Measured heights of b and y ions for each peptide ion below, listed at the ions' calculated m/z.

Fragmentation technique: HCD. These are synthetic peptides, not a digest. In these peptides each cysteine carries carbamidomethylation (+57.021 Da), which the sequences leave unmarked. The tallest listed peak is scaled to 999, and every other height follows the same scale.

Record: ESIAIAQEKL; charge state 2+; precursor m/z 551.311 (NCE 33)
132.102	225	y1
217.082	246	b2
260.197	265	y2
330.166	141	b3
389.239	180	y3
401.203	131	b4
517.298	140	y4
588.335	999	y5
701.419	545	y6
713.383	62	b7
772.456	779	y7
842.425	52	b8
885.540	122	y8
972.572	67	y9

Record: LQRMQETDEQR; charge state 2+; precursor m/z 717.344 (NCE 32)
175.119	282	y1
242.150	138	b2
303.178	889	y2
398.251	132	b3
432.220	802	y3
501.737	39	b8^2
529.292	42	b4
547.247	58	y4
566.259	32	b9^2
596.772	111	y9^2
648.295	260	y5
657.350	85	b5
660.802	41	y10^2
777.337	110	y6
786.393	186	b6
887.440	55	b7
905.396	156	y7
1002.467	999	b8
1036.436	277	y8
1131.510	554	b9
1259.568	142	b10

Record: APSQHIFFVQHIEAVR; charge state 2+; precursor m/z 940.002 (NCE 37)
169.097	157	b2
175.119	259	y1
345.224	198	y3
384.188	121	b4
474.267	166	y4
521.247	274	b5
587.351	88	y5
634.331	138	b6
724.410	204	y6
852.469	219	y7
951.537	256	y8
1098.605	412	y9
1245.674	999	y10
1358.758	447	y11
1495.817	187	y12

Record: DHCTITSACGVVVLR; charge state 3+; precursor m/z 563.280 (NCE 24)
175.119	80	y1
243.674	20	y4^2
253.093	18	b2
288.203	115	y2
293.208	17	y5^2
364.655	63	b6^2
387.271	323	y3
401.734	338	y7^2
408.171	39	b7^2
413.124	21	b3
437.252	61	y8^2
443.690	71	b8^2
480.768	39	y9^2
486.340	960	y4
514.171	60	b4
523.705	42	b9^2
531.292	41	y10^2
552.216	61	b10^2
585.408	210	y5
601.750	67	b11^2
627.255	165	b5
642.430	999	y6
651.284	37	b12^2
728.303	135	b6
802.460	671	y7
815.335	134	b7
873.497	107	y8
886.372	196	b8
960.530	82	y9
1046.403	64	b9
1061.577	19	y10
1103.424	199	b10
1202.493	39	b11

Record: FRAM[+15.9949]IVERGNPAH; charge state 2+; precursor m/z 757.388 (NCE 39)
156.077	999	y1
227.114	106	y2
304.177	235	b2
324.167	289	y3
375.214	45	b3
438.210	20	y4
495.231	54	y5
595.809	20	b10^2
635.333	41	b5
651.332	81	y6
679.854	24	b12^2
734.402	26	b6
780.375	41	y7
863.444	28	b7
879.443	116	y8
992.527	105	y9
1076.567	41	b9

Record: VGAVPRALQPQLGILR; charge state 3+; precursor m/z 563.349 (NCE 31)
157.097	243	b2
175.119	116	y1
228.134	405	b3
288.203	32	y2
327.203	110	b4
398.756	360	y7^2
446.772	42	b9^2
458.309	277	y4
571.393	217	y5
681.422	999	y12^2
699.451	71	y6
730.957	167	y13^2
764.478	113	b8
766.475	382	y14^2
794.986	721	y15^2
796.504	548	y7
892.536	303	b9

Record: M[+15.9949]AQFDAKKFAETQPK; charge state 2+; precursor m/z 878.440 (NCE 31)
147.113	74	y1
219.080	111	b2
244.166	999	y2
347.138	250	b3
372.224	30	y3
473.272	182	y4
494.207	61	b4
602.314	45	y5
609.234	86	b5
631.841	35	y11^2
673.352	79	y6
680.271	56	b6
705.375	81	y12^2
756.861	102	b13^2
769.404	125	y13^2
804.923	65	y14^2
820.420	187	y7
936.461	45	b8
948.515	188	y8
1076.610	90	y9
1083.529	35	b9
1147.647	115	y10
1154.566	34	b10
1262.674	135	y11
1283.609	44	b11
1409.742	74	y12
1512.715	94	b13